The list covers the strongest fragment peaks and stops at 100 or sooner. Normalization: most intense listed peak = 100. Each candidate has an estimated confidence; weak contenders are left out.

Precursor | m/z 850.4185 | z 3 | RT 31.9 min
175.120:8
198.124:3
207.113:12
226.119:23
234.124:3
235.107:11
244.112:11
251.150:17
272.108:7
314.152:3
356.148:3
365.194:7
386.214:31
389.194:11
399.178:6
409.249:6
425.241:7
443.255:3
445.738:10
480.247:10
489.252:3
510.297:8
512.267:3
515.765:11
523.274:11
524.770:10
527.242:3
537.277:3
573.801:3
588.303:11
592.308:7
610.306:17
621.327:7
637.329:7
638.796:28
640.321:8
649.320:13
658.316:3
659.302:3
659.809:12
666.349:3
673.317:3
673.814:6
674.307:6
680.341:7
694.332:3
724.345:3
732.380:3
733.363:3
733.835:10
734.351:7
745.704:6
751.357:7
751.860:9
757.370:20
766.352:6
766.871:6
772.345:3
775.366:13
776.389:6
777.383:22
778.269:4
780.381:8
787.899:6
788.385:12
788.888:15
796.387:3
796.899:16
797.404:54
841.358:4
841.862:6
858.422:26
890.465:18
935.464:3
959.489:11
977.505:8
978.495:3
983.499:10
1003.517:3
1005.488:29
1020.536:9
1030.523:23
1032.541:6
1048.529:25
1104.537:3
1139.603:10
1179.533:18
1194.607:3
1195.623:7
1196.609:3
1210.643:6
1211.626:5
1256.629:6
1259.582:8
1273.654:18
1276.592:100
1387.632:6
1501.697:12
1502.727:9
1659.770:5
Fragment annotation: 175.120 is y1, 386.214 is y3, 523.274 is y4, 610.306 is y5, 757.370 is y6, 858.422 is y7, 1005.488 is y8, 1179.533 is y9, 1276.592 is y10, 638.796 is y10(2+), 1501.697 is y12, 751.357 is y12(2+), 1659.770 is y14, 251.150 is b2, 365.194 is b3, 512.267 is b4, 649.320 is b5, 777.383 is b6, 389.194 is b6(2+), 890.465 is b7, 445.738 is b7(2+), 977.505 is b8, 489.252 is b8(2+), 1048.529 is b9, 524.770 is b9(2+), 1273.654 is b11, 637.329 is b11(2+), 1259.582 is y10-NH3, 1387.632 is y11-NH3, 959.489 is b8-H2O, 480.247 is b8-H2O(2+), 1030.523 is b9-H2O, 515.765 is b9-H2O(2+), 1256.629 is b11-NH3, 621.327 is a5, 1020.536 is a9, 198.124 is PQ-CO internal, 207.113 is FS-CO internal, 226.119 is PQ internal, 235.107 is FS internal, 244.112 is PC(+71.04)-CO internal, 272.108 is PC(+71.04) internal, 399.178 is HNF internal, 751.860 is y12(2+) isotope
Sequence: LHNFHQLSAPQPC(+71.04)FTFSHPNR (prob. 0.75)
Neutral mass: 2548.234 Da

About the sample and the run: The sample originates from Homo sapiens. Conditions of this sample: strain: HEK293T; material: cells; treatment: paclitaxel (mitotic arrest); time: mitosis; medium: DMEM with 10% fetal bovine serum; extract: anti-FLAG immunoprecipitation, in-gel digest. Enzymatic digestion was performed using trypsin. Instrument: Q Exactive HF (fragmentation by HCD).